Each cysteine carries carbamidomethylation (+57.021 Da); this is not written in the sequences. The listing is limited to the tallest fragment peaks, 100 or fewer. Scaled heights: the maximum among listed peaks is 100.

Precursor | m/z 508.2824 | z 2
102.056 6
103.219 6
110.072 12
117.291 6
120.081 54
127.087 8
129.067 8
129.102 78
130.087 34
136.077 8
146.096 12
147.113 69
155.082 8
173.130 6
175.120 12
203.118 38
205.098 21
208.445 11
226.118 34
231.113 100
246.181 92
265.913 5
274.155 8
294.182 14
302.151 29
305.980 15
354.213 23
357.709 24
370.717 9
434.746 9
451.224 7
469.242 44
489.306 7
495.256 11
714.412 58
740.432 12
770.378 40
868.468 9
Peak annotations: {"120.08": "immonium F", "129.07": "internal GA", "129.10": "y1-H2O", "130.09": "y1-NH3", "146.10": "a1", "147.11": "y1", "203.12": "a2", "226.12": "internal PQ", "231.11": "b2", "246.18": "y2", "274.16": "a3", "302.15": "b3", "354.21": "internal PQK", "357.71": "y6++", "469.24": "internal PQKD", "489.31": "y4", "714.41": "y6", "770.38": "b7"}
Candidate sequences:
- [+26.0157]-FGAPQKDVK (0.65)

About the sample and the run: The sample material stems from Homo sapiens. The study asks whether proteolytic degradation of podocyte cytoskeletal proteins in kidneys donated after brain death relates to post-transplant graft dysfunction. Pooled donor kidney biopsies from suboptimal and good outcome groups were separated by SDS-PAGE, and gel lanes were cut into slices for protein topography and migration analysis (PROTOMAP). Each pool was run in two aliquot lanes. Experimental condition: run type: fraction series; material: kidney cortex biopsy, pooled; fraction: gel slice 09. Cleaved with trypsin. The mass spectrometer used for acquisition was Q Exactive HF.